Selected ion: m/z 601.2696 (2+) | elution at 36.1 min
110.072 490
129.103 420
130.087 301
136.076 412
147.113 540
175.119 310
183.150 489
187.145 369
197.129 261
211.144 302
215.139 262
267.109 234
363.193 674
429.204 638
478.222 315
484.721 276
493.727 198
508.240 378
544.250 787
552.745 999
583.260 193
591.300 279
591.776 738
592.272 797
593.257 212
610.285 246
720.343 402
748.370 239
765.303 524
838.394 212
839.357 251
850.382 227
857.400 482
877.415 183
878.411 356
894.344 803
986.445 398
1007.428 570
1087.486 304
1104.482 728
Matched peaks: y1 +R 175.119, y4 +DTS 478.222, y5 +D 593.257, y7 +GD 765.303, y8 +E 894.344, y9 +L 1007.428, y10 +P 1104.482, y10²⁺ 552.745, parent-H2O²⁺ 592.272
Matches: {"PPLEGDDDTSR": 0.99}
Modifications: none
Share of listed intensity explained: 31%
Cleavages seen: 7 of 10
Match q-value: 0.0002
Precursor neutral mass: 1200.525 Da
Termini: one end was not made by the enzyme

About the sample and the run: The sample: organism: Gallus gallus; fraction: high-pH fraction 7. The proteins had been digested by trypsin. Mass spectrometer: Q Exactive. Fragmentation method: HCD.